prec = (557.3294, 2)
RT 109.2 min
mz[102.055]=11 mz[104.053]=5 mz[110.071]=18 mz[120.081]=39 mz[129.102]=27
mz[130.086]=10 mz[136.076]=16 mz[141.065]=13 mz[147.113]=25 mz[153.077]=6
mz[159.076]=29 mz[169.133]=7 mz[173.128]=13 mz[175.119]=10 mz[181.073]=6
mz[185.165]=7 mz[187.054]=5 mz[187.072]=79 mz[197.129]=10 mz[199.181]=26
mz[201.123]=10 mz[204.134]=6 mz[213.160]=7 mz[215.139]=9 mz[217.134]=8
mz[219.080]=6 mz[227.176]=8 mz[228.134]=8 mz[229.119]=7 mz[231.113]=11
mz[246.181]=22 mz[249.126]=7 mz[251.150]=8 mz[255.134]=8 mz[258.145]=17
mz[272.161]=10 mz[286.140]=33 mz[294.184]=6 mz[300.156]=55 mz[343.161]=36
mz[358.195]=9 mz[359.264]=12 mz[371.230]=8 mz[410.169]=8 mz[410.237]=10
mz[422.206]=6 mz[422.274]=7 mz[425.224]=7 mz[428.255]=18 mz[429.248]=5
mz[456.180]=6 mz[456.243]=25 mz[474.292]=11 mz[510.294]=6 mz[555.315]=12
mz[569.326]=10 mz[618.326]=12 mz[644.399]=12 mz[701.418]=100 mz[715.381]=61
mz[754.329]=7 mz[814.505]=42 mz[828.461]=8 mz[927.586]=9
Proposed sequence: GELLGGLDIVK (confidence 0.99)
Mods: none
Elemental formula: C50H88N12O16
Share of listed intensity explained: 50%
Bond coverage: 8 of 10
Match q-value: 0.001
Protein: Thioredoxin domain-containing protein (DPMN_067143, A0A9D4BTD9)
Observed mass: 1112.644 Da
Annotation:
mz[102.055]=11[imm E] mz[104.053]=5[none] mz[110.071]=18[none] mz[120.081]=39[none] mz[129.102]=27[y(1)-H2O]
mz[130.086]=10[y(1)-NH3] mz[136.076]=16[none] mz[141.065]=13[none] mz[147.113]=25[y(1)] mz[153.077]=6[none]
mz[159.076]=29[a(2)] mz[169.133]=7[none] mz[173.128]=13[none] mz[175.119]=10[none] mz[181.073]=6[none]
mz[185.165]=7[none] mz[187.054]=5[none] mz[187.072]=79[b(2)] mz[197.129]=10[none] mz[199.181]=26[none]
mz[201.123]=10[none] mz[204.134]=6[none] mz[213.160]=7[none] mz[215.139]=9[none] mz[217.134]=8[none]
mz[219.080]=6[none] mz[227.176]=8[none] mz[228.134]=8[int LGG] mz[229.119]=7[none] mz[231.113]=11[none]
mz[246.181]=22[y(2)] mz[249.126]=7[none] mz[251.150]=8[none] mz[255.134]=8[none] mz[258.145]=17[none]
mz[272.161]=10[a(3)] mz[286.140]=33[int GLD] mz[294.184]=6[none] mz[300.156]=55[b(3)] mz[343.161]=36[int GGLD]
mz[358.195]=9[none] mz[359.264]=12[y(3)] mz[371.230]=8[none] mz[410.169]=8[none] mz[410.237]=10[none]
mz[422.206]=6[none] mz[422.274]=7[none] mz[425.224]=7[none] mz[428.255]=18[none] mz[429.248]=5[none]
mz[456.180]=6[none] mz[456.243]=25[none] mz[474.292]=11[y(4)] mz[510.294]=6[none] mz[555.315]=12[none]
mz[569.326]=10[none] mz[618.326]=12[none] mz[644.399]=12[y(6)] mz[701.418]=100[y(7)] mz[715.381]=61[none]
mz[754.329]=7[none] mz[814.505]=42[y(8)] mz[828.461]=8[none] mz[927.586]=9[y(9)]

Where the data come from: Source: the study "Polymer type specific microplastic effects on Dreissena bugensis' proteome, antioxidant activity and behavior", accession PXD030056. The sample was taken from Dreissena rostriformis bugensis. Sample conditions: material: digestive gland. The protein sample was treated with trypsin for digestion. Data acquired on Q Exactive HF-X.